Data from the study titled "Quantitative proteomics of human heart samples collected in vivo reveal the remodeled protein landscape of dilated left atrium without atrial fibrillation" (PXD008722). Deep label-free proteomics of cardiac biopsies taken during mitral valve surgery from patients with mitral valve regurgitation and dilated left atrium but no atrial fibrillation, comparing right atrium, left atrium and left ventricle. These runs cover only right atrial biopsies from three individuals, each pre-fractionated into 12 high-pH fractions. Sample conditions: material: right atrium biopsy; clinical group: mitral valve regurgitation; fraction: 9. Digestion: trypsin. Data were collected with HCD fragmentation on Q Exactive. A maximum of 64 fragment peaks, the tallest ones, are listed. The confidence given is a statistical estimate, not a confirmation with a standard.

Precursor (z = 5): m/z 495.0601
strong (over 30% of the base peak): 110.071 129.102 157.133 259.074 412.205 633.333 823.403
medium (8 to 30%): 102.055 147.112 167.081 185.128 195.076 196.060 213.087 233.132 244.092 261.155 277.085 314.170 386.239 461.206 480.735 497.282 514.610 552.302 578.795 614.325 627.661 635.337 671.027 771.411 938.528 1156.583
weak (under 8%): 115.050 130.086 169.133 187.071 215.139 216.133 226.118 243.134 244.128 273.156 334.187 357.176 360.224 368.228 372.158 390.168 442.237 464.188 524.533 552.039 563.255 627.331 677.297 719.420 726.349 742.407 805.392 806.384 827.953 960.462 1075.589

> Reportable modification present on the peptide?
Yes, the peptide bears oxidation on M4.

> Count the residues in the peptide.
Number of residues: 23.

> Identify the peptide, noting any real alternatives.
#1 AIEM(ox)LGGELGSKIPVHPNDHVNK (confidence 0.99)

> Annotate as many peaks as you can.
m/z 147.112: y1
m/z 261.155: y2
m/z 360.224: y3
m/z 497.282: y4
m/z 726.349: y6
m/z 823.403: y7
m/z 412.205: y7++
m/z 960.462: y8
m/z 480.735: y8++
m/z 1156.583: y10
m/z 578.795: y10++
m/z 635.337: y11++
m/z 771.411: y14++
m/z 514.610: y14+++
m/z 827.953: y15++
m/z 552.302: y15+++
m/z 614.325: y17+++
m/z 633.333: y18+++
m/z 671.027: y19+++
m/z 185.128: b2
m/z 314.170: b3
m/z 461.206: b4
m/z 129.102: y1-H2O
m/z 130.086: y1-NH3
m/z 244.128: y2-NH3
m/z 805.392: y7-H2O
m/z 806.384: y7-NH3
m/z 157.133: a2
m/z 115.050: int. GG
m/z 187.071: int. GE
m/z 215.139: int. IE-CO
m/z 216.133: int. SK
m/z 243.134: int. IE
m/z 244.092: int. GGE
m/z 259.074: int. EM(ox)-H2O
m/z 273.156: int. GSK
m/z 277.085: int. EM(ox)
m/z 334.187: int. PVH
m/z 357.176: int. LGGE
m/z 372.158: int. IEM(ox)-H2O
m/z 386.239: int. LGSK
m/z 390.168: int. IEM(ox)
m/z 464.188: int. HPND
m/z 563.255: int. PNDHV
m/z 677.297: int. PNDHVN
m/z 102.055: imm(E)
m/z 110.071: imm(H)

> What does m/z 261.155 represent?
Peak m/z 261.155 -> y2: the last 2 residues (NK), charge 1+.

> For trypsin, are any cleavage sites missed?
1, after K12.

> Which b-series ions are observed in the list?
b2, b3 and b4.